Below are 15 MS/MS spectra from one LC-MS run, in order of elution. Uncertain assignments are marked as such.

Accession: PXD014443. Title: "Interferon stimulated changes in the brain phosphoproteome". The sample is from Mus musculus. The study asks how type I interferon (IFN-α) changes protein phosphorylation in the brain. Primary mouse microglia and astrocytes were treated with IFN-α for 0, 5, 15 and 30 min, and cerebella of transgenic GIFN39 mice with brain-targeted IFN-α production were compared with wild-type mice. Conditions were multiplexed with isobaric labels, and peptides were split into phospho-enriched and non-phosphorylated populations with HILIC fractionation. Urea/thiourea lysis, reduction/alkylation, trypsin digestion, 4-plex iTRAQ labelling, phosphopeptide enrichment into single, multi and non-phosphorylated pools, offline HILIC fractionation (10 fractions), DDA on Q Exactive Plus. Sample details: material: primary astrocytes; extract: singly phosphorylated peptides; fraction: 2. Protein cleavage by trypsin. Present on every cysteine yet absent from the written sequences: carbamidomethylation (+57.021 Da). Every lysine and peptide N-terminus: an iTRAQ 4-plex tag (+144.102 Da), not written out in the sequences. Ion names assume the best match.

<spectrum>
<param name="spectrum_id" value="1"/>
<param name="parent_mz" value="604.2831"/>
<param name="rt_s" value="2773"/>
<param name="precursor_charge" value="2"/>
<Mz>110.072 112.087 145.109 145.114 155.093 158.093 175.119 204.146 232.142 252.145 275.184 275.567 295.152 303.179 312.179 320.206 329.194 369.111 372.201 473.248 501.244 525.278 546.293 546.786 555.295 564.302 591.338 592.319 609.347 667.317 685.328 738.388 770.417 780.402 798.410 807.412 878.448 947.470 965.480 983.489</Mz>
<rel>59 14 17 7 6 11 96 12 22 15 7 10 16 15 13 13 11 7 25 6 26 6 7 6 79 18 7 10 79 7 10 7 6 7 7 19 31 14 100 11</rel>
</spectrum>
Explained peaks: 175.119 -> y_1 +R | 312.179 -> y_2 +H | 609.347 -> y_5 +PSL | 738.388 -> y_6 +E | 232.142 -> b_1 +S | 303.179 -> b_2 +A | 158.093 -> y_1-NH3 | 295.152 -> y_2-NH3 | 591.338 -> y_5-H2O | 592.319 -> y_5-NH3 | 807.412 -> y_7-H3PO4 | 878.448 -> y_8-H3PO4 | 372.201 -> b_3-H3PO4 | 501.244 -> b_4-H3PO4 | 685.328 -> b_6-H3PO4 | 798.410 -> b_7-H3PO4 | 204.146 -> a_1 | 275.184 -> a_2 | 555.295 -> prec-H3PO4^2+ | 110.072 -> immonium H | 112.087 -> immonium R-NH3 | 145.109 -> tag ion
First choice: SAS(ph)EPSLHR
Confidence: almost certain

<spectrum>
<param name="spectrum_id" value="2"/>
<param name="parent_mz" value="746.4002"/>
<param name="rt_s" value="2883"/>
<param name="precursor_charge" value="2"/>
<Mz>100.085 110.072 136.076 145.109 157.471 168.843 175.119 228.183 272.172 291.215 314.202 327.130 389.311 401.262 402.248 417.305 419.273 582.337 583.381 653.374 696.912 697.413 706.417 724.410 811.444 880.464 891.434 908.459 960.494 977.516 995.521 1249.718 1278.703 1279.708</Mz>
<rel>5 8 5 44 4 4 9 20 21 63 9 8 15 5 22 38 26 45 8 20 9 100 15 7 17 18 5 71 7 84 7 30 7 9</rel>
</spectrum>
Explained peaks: 291.215 -> y_1 +K | 419.273 -> y_2 +Q | 582.337 -> y_3 +Y | 653.374 -> y_4 +A | 724.410 -> y_5 +A | 811.444 -> y_6 +S | 417.305 -> b_1 +K | 401.262 -> y_2-H2O | 402.248 -> y_2-NH3 | 880.464 -> y_7-H3PO4 | 977.516 -> y_8-H3PO4 | 583.381 -> b_3-H3PO4 | 389.311 -> a_1 | 697.413 -> prec-H3PO4^2+ | 136.076 -> immonium Y | 145.109 -> tag ion
First choice: KPS(ph)SAAYQK
Confidence: almost certain

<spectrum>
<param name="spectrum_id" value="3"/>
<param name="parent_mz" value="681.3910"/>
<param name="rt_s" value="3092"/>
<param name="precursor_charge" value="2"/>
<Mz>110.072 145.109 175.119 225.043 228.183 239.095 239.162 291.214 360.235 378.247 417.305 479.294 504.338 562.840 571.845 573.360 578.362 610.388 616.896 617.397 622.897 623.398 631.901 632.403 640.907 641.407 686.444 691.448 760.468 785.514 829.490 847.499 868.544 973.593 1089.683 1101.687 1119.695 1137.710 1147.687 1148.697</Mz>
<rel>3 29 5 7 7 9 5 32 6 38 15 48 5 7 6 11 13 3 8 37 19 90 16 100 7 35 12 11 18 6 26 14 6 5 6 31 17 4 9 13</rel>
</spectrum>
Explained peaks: 291.214 -> y_1 +K | 378.247 -> y_2 +S | 479.294 -> y_3 +T | 578.362 -> y_4 +V | 691.448 -> y_5 +L | 417.305 -> b_1 +K | 504.338 -> b_2 +S | 360.235 -> y_2-H2O | 760.468 -> y_6-H3PO4 | 847.499 -> y_7-H3PO4 | 573.360 -> b_3-H3PO4 | 686.444 -> b_4-H3PO4 | 785.514 -> b_5-H3PO4 | 973.593 -> b_7-H3PO4 | 632.403 -> prec-H3PO4^2+ | 145.109 -> tag ion
First choice: KSS(ph)LVTSK
Confidence: almost certain

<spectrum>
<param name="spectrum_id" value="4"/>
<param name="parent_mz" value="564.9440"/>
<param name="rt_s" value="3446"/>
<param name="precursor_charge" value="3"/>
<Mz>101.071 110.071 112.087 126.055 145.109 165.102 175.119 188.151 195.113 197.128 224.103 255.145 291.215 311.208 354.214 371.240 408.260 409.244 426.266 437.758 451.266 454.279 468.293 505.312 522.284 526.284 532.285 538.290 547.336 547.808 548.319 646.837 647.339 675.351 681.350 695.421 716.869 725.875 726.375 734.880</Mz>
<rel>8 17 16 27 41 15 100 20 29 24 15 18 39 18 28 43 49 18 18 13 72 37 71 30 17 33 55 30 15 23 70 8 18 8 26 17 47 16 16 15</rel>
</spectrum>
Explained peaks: 291.215 -> y_1 +K | 454.279 -> y_2 +Y | 695.421 -> y_4 +LQ | 426.266 -> y_5^2+ +R | 547.808 -> y_7^2+ +NE | 646.837 -> y_9-H3PO4^2+ | 188.151 -> a_1 | 532.285 -> prec-H3PO4^3+ | 101.071 -> immonium Q | 112.087 -> immonium R-NH3 | 145.109 -> tag ion
First choice: ASS(ph)ENERLQYK
Confidence: about even
Close rivals: AS(ph)SENERLQYK - less likely
Same sequence; the site is what is uncertain.

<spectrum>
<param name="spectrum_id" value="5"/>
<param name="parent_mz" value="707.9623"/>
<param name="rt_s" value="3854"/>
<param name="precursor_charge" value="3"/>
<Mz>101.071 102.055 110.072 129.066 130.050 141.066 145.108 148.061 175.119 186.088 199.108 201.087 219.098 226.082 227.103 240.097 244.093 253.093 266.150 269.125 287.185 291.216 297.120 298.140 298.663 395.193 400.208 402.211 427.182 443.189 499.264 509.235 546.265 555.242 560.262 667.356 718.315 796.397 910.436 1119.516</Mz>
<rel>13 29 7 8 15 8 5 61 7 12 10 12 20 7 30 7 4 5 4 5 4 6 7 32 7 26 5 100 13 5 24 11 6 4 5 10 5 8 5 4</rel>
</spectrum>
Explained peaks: 148.061 -> y_1 +E | 219.098 -> y_2 +A | 287.185 -> b_2 +AA | 402.211 -> b_3 +D | 499.264 -> b_4 +P | 667.356 -> b_6 +PA | 796.397 -> b_7 +E | 910.436 -> b_8 +N | 130.050 -> y_1-H2O | 201.087 -> y_2-H2O | 443.189 -> y_5-H2O | 129.066 -> int. GA | 186.088 -> int. QG | 199.108 -> int. PE-CO | 226.082 -> int. EN-H2O | 227.103 -> int. PE | 244.093 -> int. EN | 266.150 -> int. PPA | 298.140 -> int. PAE | 395.193 -> int. PPAE | 427.182 -> int. PEAE | 509.235 -> int. PPAEN | 555.242 -> int. PEAEQ | 101.071 -> immonium Q | 102.055 -> immonium E | 145.108 -> tag ion
First choice: AADPPAENS(ph)SAPEAEQGGAE
Confidence: about even
Close rivals: AADPPAENSS(ph)APEAEQGGAE - about even
Same sequence; the site is what is uncertain.

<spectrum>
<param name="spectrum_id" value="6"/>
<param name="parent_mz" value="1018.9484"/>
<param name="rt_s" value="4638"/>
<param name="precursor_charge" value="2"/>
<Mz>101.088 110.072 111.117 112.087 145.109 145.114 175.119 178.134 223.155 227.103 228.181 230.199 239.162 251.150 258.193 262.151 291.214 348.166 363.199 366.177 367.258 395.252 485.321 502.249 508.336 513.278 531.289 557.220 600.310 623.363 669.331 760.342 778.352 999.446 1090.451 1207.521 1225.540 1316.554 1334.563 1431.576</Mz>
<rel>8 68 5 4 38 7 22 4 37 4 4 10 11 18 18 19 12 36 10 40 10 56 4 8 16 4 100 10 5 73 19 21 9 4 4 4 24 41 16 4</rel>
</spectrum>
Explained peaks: 175.119 -> y_1 +R | 262.151 -> y_2 +S | 363.199 -> y_3 +T | 531.289 -> y_5 +PA | 258.193 -> b_1 +I | 395.252 -> b_2 +H | 508.336 -> b_3 +I | 623.363 -> b_4 +D | 513.278 -> y_5-H2O | 600.310 -> y_6-H3PO4 | 760.342 -> y_7-H3PO4 | 1090.451 -> y_10-H3PO4 | 1316.554 -> y_12-H3PO4 | 1431.576 -> y_13-H3PO4 | 230.199 -> a_1 | 367.258 -> a_2 | 223.155 -> int. HI-CO | 227.103 -> int. PE | 251.150 -> int. HI | 366.177 -> int. HID | 557.220 -> int. PESQD | 110.072 -> immonium H | 112.087 -> immonium R-NH3 | 145.109 -> tag ion
First choice: IHIDPESQDCS(ph)PATSR
Confidence: almost certain

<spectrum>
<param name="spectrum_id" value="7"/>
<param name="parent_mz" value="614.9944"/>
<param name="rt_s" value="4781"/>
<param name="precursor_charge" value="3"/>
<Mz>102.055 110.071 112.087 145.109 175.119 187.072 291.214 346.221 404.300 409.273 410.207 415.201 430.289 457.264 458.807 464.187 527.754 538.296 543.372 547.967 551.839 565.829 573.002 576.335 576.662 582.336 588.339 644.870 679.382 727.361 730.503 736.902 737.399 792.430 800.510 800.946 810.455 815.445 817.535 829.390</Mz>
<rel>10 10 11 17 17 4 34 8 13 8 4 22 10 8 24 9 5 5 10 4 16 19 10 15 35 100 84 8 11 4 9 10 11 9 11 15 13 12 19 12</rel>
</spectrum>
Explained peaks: 291.214 -> y_1 +K | 730.503 -> y_5 | 817.535 -> y_6 +S | 409.273 -> y_6^2+ | 458.807 -> y_7^2+ +V | 551.839 -> y_9^2+ +GE | 644.870 -> y_11^2+ +GE | 464.187 -> b_7^2+ | 430.289 -> y_2-NH3 | 543.372 -> y_3-NH3 | 800.510 -> y_6-NH3 | 679.382 -> y_12-H3PO4^2+ | 457.264 -> b_3-H3PO4 | 829.390 -> b_7-H3PO4 | 415.201 -> b_7-H3PO4^2+ | 582.336 -> prec-H3PO4^3+ | 187.072 -> int. GE | 102.055 -> immonium E | 112.087 -> immonium R-NH3 | 145.109 -> tag ion
First choice: SRS(ph)GEGEVSGLLRK
Confidence: more likely than not
Close rivals: S(ph)RSGEGEVSGLLRK - less likely
Same sequence; the site is what is uncertain.

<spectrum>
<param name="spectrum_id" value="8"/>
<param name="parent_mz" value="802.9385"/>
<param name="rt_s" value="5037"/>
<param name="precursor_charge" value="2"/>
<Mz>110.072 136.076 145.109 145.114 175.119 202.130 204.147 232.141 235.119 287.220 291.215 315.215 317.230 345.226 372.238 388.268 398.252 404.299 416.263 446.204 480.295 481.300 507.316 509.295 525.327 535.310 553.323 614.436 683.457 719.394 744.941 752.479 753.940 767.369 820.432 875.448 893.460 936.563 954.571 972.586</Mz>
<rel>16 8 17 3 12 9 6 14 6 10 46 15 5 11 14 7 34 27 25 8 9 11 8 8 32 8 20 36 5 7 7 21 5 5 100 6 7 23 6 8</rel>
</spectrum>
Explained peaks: 291.215 -> y_1 +K | 404.299 -> y_2 +L | 614.436 -> y_4 +PL | 202.130 -> b_1 +G | 315.215 -> b_2 +L | 416.263 -> b_3 +T | 553.323 -> b_4 +H | 683.457 -> y_5-H3PO4 | 954.571 -> y_8-H3PO4 | 398.252 -> b_3-H2O | 535.310 -> b_4-H2O | 719.394 -> b_6-H2O | 893.460 -> b_8-H3PO4 | 287.220 -> a_2 | 388.268 -> a_3 | 525.327 -> a_4 | 235.119 -> int. HP | 110.072 -> immonium H | 145.109 -> tag ion
First choice: GLTHPSSS(ph)PLLK
Confidence: highly likely

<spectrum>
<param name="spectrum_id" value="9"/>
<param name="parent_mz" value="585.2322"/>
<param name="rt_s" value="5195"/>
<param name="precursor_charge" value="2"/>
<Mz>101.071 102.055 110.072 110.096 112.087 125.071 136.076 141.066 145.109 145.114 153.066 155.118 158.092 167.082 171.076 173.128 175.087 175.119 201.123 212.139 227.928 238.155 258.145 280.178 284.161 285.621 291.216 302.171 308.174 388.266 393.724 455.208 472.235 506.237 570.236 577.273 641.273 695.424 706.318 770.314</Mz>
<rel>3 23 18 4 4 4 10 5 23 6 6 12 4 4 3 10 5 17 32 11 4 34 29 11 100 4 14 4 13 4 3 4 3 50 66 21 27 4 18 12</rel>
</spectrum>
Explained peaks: 308.174 -> b_1 +Y | 455.208 -> b_2 +M(ox) | 570.236 -> b_3 +D | 641.273 -> b_4 +A | 770.314 -> b_5 +E | 201.123 -> y_2-H3PO4 | 302.171 -> y_3-H3PO4 | 506.237 -> b_3-CH4SO | 577.273 -> b_4-CH4SO | 706.318 -> b_5-CH4SO | 280.178 -> a_1 | 102.055 -> immonium E | 136.076 -> immonium Y | 145.109 -> tag ion
First choice: YM(ox)DAETS(ph)L
Confidence: highly likely
Close rivals: YM(ox)DAET(ph)SL - less likely
Same sequence; the site is what is uncertain.

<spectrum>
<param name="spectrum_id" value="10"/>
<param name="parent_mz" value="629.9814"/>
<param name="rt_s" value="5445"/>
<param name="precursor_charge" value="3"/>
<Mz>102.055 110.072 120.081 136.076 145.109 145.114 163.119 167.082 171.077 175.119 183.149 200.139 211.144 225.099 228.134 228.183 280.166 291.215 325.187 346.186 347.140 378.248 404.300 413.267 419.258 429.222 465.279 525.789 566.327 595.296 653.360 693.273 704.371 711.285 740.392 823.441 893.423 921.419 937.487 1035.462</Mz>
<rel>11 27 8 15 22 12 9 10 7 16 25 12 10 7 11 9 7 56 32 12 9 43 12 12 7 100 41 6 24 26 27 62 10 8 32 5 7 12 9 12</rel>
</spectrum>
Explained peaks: 291.215 -> y_1 +K | 378.248 -> y_2 +S | 465.279 -> y_3 +S | 566.327 -> y_4 +T | 653.360 -> y_5 +S | 740.392 -> y_6 +S | 346.186 -> b_2 +SN | 711.285 -> b_5 +T(ph)PS | 921.419 -> b_7 +PL | 1035.462 -> b_8 +N | 429.222 -> b_3-H3PO4 | 693.273 -> b_5-H2O | 823.441 -> b_7-H3PO4 | 937.487 -> b_8-H3PO4 | 893.423 -> a_7 | 183.149 -> int. PL-CO | 200.139 -> int. LN-CO | 211.144 -> int. PL | 228.134 -> int. LN | 325.187 -> int. PLN | 145.109 -> tag ion
First choice: SNT(ph)PSPLNLSSTSSK
Confidence: almost certain

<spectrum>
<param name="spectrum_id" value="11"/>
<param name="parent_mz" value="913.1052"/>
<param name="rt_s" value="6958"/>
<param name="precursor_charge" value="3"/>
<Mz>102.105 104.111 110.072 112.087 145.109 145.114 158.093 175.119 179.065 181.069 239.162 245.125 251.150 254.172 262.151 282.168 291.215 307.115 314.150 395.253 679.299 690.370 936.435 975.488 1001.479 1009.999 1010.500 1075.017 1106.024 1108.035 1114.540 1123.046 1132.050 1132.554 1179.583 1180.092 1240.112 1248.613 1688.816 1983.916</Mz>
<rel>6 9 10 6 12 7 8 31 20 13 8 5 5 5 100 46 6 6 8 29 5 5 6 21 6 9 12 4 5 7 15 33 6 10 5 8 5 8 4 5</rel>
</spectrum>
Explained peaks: 175.119 -> y_1 +R | 262.151 -> y_2 +S | 679.299 -> y_6 | 936.435 -> y_9 +GSL | 975.488 -> y_19^2+ | 282.168 -> b_1 +H | 395.253 -> b_2 +I | 158.093 -> y_1-NH3 | 245.125 -> y_2-NH3 | 1688.816 -> y_17-NH3 | 1009.999 -> y_20-H3PO4^2+ | 1123.046 -> y_22-H3PO4^2+ | 1179.583 -> y_23-H3PO4^2+ | 690.370 -> b_5-H3PO4 | 1108.035 -> b_20-H2O^2+ | 254.172 -> a_1 | 110.072 -> immonium H | 112.087 -> immonium R-NH3 | 145.109 -> tag ion | 1010.500 -> y_20-H3PO4^2+ M+1 | 1180.092 -> y_23-H3PO4^2+ M+1
First choice: HIPES(ph)PFGLSGGLREGSLSSQDSR
Confidence: highly likely

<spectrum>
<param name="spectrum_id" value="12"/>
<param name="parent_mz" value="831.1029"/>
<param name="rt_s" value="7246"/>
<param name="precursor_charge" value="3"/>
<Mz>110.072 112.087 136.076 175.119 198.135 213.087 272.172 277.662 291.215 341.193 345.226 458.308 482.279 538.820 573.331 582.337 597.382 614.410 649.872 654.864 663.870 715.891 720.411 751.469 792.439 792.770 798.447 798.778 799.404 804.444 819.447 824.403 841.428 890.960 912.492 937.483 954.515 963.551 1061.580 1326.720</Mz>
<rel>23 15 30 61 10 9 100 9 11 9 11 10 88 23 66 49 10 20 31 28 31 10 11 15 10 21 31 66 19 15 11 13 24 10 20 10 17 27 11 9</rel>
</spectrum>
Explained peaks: 175.119 -> y_1 +R | 272.172 -> y_2 +P | 345.226 -> b_2 +SL | 458.308 -> b_3 +L | 614.410 -> b_4 +R | 751.469 -> b_5 +H | 963.551 -> b_7 +PD | 482.279 -> b_7^2+ | 538.820 -> b_8^2+ +I | 582.337 -> b_9^2+ +S | 1326.720 -> b_10 +Y | 663.870 -> b_10^2+ | 720.411 -> b_11^2+ +I | 341.193 -> y_3-H3PO4 | 277.662 -> y_5-H3PO4^2+ | 841.428 -> y_8-H3PO4 | 954.515 -> y_9-H3PO4 | 715.891 -> y_13-H3PO4^2+ | 597.382 -> b_4-NH3 | 573.331 -> b_9-H2O^2+ | 654.864 -> b_10-H2O^2+ | 1061.580 -> b_18-H3PO4^2+ | 798.447 -> prec-H3PO4^3+ | 213.087 -> int. PD | 110.072 -> immonium H | 112.087 -> immonium R-NH3 | 136.076 -> immonium Y | 798.778 -> prec-H3PO4^3+ M+1
First choice: SLLRHPDISYILGTEGRS(ph)PR
Confidence: almost certain

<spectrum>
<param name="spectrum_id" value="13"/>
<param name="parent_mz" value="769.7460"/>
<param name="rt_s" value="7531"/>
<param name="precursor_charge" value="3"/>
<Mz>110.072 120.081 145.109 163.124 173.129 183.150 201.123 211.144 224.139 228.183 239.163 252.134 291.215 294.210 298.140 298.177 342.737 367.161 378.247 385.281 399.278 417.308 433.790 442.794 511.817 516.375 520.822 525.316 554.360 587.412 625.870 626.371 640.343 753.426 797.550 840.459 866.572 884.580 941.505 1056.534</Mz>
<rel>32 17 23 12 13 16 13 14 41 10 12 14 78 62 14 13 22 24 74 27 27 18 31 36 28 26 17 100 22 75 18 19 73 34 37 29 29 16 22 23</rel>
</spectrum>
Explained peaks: 291.215 -> y_1 +K | 378.247 -> y_2 +S | 525.316 -> y_3 +F | 640.343 -> y_4 +D | 753.426 -> y_5 +L | 840.459 -> y_6 +S | 941.505 -> y_7 +T | 1056.534 -> y_8 +D | 417.308 -> b_1 +K | 516.375 -> b_2 +V | 587.412 -> b_3 +A | 294.210 -> b_3^2+ | 342.737 -> b_4^2+ +P | 797.550 -> b_5 +L | 399.278 -> b_5^2+ | 884.580 -> b_6 +S | 442.794 -> b_6^2+ | 866.572 -> b_6-H2O | 433.790 -> b_6-H2O^2+ | 520.822 -> b_8-H3PO4^2+ | 173.129 -> int. LS-CO | 183.150 -> int. PL-CO | 201.123 -> int. LS | 211.144 -> int. PL | 298.177 -> int. PLS | 120.081 -> immonium F | 145.109 -> tag ion
First choice: KVAPLSSS(ph)LDTSLDFSK
Confidence: more likely than not
Close rivals: KVAPLSS(ph)SLDTSLDFSK - less likely
Same sequence; the site is what is uncertain.

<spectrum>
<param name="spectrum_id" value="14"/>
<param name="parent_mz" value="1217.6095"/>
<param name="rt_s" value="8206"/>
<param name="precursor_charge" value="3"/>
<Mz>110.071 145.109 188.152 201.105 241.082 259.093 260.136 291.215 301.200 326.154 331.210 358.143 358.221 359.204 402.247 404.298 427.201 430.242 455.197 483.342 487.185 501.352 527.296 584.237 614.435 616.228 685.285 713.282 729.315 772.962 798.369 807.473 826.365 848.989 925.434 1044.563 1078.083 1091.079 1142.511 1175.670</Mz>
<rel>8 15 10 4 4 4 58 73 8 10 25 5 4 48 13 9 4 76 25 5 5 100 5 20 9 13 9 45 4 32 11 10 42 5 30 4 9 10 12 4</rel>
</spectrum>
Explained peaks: 291.215 -> y_1 +K | 404.298 -> y_2 +I | 501.352 -> y_3 +P | 614.435 -> y_4 +L | 1175.670 -> y_9 | 772.962 -> y_11^2+ +PK | 260.136 -> b_1 +D | 359.204 -> b_2 +V | 430.242 -> b_3 +A | 527.296 -> b_4 +P | 1142.511 -> b_9 | 483.342 -> y_3-H2O | 807.473 -> y_12-H3PO4^2+ | 331.210 -> a_2 | 402.247 -> a_3 | 241.082 -> int. EE-H2O | 259.093 -> int. EE | 326.154 -> int. PPM | 358.143 -> int. PME | 455.197 -> int. PPME | 487.185 -> int. PMEE | 584.237 -> int. PPMEE | 616.228 -> int. PMEEE | 713.282 -> int. PPMEEE | 729.315 -> int. PMEEEI | 145.109 -> tag ion
First choice: DVAPPMEEEIVPGNDTTS(ph)PKETETTLPIK
Confidence: highly likely

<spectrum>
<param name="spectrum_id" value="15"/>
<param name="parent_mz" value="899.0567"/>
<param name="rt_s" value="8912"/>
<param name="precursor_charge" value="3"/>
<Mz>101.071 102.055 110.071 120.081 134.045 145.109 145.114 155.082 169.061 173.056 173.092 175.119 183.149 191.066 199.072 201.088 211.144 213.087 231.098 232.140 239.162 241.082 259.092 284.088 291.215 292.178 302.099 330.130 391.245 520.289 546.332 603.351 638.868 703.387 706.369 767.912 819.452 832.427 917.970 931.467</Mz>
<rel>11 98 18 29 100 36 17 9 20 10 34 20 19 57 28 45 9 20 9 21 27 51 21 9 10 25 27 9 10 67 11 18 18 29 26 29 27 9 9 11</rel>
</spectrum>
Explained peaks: 134.045 -> y_1 +D | 191.066 -> y_2 +G | 292.178 -> b_1 +F | 391.245 -> b_2 +V | 520.289 -> b_3 +E | 706.369 -> b_4 +W | 819.452 -> b_5 +L | 546.332 -> b_6^2+ +K | 603.351 -> b_7^2+ +N | 638.868 -> b_8^2+ +A | 703.387 -> b_9^2+ +E | 767.912 -> b_10^2+ +E | 832.427 -> b_11^2+ +E | 173.056 -> y_2-H2O | 302.099 -> y_3-H2O | 931.467 -> b_13-H3PO4^2+ | 173.092 -> int. AE-CO | 201.088 -> int. AE | 231.098 -> int. EE-CO | 241.082 -> int. EE-H2O | 259.092 -> int. EE | 330.130 -> int. AEE | 102.055 -> immonium E | 120.081 -> immonium F | 145.109 -> tag ion
First choice: FVEWLKNAEEES(ph)ESEAEEGD
Confidence: more likely than not
Close rivals: FVEWLKNAEEESES(ph)EAEEGD - less likely
Same sequence; the site is what is uncertain.